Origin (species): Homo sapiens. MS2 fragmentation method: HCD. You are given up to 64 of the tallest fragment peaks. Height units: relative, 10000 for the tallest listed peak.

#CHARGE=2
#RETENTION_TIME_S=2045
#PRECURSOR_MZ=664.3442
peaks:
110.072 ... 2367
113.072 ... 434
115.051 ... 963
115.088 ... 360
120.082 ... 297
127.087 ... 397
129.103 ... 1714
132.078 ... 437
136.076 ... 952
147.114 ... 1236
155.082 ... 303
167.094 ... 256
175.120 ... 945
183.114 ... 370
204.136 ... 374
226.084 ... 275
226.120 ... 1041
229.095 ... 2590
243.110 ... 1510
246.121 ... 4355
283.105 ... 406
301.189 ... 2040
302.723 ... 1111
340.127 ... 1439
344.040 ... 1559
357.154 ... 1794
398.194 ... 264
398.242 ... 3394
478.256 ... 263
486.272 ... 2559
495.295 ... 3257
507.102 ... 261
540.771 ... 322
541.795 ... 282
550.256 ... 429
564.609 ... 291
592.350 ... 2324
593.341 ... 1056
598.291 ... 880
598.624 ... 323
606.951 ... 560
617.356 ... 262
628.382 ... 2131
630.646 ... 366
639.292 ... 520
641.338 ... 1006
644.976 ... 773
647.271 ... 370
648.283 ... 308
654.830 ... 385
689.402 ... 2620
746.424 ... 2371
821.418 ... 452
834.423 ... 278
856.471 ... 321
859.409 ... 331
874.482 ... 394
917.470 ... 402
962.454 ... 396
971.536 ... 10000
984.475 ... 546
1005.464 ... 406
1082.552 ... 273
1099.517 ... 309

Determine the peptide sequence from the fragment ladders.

The precursor has m/z 664.3442 and charge 2+, which gives a neutral mass of 1326.674 Da.

Here is the y series, read from the C-terminus and starting from water plus a proton (19.018):
y1 147.114: +128.096 = K
y2 204.136: +57.022 = G
y3 301.189: +97.053 = P
y4 398.242: +97.053 = P
y5 495.295: +97.053 = P
y6 592.350: +97.055 = P
y7 689.402: +97.052 = P
y8 746.424: +57.022 = G
y9 874.482: +128.058 = Q
y10 971.536: +97.054 = P
Gap from the last y ion to MH+: 356.15 = a stretch of undetermined residues

b series, read from the N-terminus, beginning at a proton (1.007):
b 115.051: +114.044 = perhaps N, or G + G
b 229.095: +114.044 = N
b 357.154: +128.059 = Q
b 639.292: +282.138 = a stretch of undetermined residues

So far the sequence reads [gap 114.044]NQPQGPPPPPGK, with masses in place of the unread parts.

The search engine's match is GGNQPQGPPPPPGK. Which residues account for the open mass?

114.044: GG, 114.043 by calculation
Its calculated mass is 1326.668 Da, and the precursor gives 1326.674.

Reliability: 99%
Ions assigned: y1 at 147.114, y2 at 204.136, y3 at 301.189, y4 at 398.242, y5 at 495.295, y6 at 592.350, y7 at 689.402, y8 at 746.424, y9 at 874.482, y10 at 971.536, y10++ at 486.272, b2 at 115.051, b3 at 229.095, b4 at 357.154, b7 at 639.292, y1-H2O at 129.103, b4-NH3 at 340.127, internal-GP-CO at 127.087, internal-GP at 155.082, internal-QP at 226.120, internal-NQ at 243.110